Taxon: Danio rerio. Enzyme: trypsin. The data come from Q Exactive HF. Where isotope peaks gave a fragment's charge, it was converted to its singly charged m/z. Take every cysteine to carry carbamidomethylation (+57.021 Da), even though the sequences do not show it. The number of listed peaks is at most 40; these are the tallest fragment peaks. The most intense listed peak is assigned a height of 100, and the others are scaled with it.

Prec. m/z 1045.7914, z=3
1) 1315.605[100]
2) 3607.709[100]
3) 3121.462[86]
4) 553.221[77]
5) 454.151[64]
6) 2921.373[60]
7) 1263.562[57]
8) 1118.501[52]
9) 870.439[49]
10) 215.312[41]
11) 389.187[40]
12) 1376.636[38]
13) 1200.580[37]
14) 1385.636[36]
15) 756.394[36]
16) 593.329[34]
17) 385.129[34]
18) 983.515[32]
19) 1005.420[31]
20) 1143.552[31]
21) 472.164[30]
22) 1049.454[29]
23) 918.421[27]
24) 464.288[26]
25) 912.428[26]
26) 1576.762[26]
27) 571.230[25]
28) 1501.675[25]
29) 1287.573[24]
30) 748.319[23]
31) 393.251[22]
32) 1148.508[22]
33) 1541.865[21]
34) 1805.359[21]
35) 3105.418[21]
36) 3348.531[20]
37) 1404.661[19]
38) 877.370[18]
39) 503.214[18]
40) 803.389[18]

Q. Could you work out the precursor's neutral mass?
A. 3134.352 Da, calculated as (m/z − 1.00728) × 3.

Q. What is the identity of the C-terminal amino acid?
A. Lysine, written K.

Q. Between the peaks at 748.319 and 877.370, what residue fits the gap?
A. The gap comes to 129.051. The residue that fits is glutamate (E), residue mass 129.043.

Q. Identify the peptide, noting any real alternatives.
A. M(+15.99)KEDEVEQLMAGQEDAN(+0.98)GCINYEAFVK (prob. 98%)

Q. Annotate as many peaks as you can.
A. 393.251 [y3], 464.288 [y4], 503.214 [b8²⁺], 593.329 [y5], 748.319 [b6], 756.394 [y6], 870.439 [y7], 877.370 [b7], 983.515 [y8], 1005.420 [b8], 1118.501 [b9], 1143.552 [y9], 1200.580 [y10], 1315.605 [y11], 1501.675 [y13]